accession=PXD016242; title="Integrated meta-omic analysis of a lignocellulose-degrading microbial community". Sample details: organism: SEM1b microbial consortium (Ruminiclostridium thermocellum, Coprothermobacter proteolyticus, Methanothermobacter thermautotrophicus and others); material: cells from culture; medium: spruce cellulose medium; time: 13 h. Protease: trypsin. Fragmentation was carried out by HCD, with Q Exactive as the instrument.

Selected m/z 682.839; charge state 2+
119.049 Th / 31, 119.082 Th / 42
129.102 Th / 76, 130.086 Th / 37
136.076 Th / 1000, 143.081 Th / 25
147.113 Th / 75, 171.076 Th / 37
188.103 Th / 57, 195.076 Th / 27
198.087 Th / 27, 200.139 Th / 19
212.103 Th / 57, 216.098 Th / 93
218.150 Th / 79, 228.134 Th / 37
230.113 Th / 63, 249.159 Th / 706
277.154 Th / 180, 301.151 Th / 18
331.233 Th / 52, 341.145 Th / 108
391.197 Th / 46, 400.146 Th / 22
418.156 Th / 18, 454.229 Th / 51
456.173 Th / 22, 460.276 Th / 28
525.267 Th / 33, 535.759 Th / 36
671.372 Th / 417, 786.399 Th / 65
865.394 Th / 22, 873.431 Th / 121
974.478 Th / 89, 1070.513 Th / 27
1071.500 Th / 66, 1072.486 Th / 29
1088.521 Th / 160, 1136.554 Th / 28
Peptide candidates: {"YLNTSDPNELAK": "99%"}
Elemental formula: C59H93N15O22
Calculated mass: 1363.6620 Da
Intensity explained: 92%
Backbone bonds with an ion: 9 of 11
Source protein: 3-isopropylmalate dehydratase small subunit (leuD, A3DHI3)
Protein's organism: Acetivibrio thermocellus
Measured neutral mass: 1363.663 Da
Order taken from the database: Y1-L2, P7-N8
Fragment assignments: 129.10 -> y1-H2O, 130.09 -> y1-NH3, 136.08 -> immonium Y, 147.11 -> y1, 188.10 -> int NT-CO, 198.09 -> int NT-H2O, 200.14 -> y2-H2O, 212.10 -> int PN, 216.10 -> int NT, 218.15 -> y2, 228.13 -> int LN, 249.16 -> a2, 277.15 -> b2, 331.23 -> y3, 341.15 -> int PNE, 391.20 -> b3, 418.16 -> int NTSD, 454.23 -> int PNEL, 456.17 -> int DPNE, 460.28 -> y4, 525.27 -> int PNELA, 535.76 -> y10-H2O^2, 671.37 -> y6, 786.40 -> y7, 873.43 -> y8, 974.48 -> y9, 1070.51 -> y10-H2O, 1071.50 -> y10-NH3, 1088.52 -> y10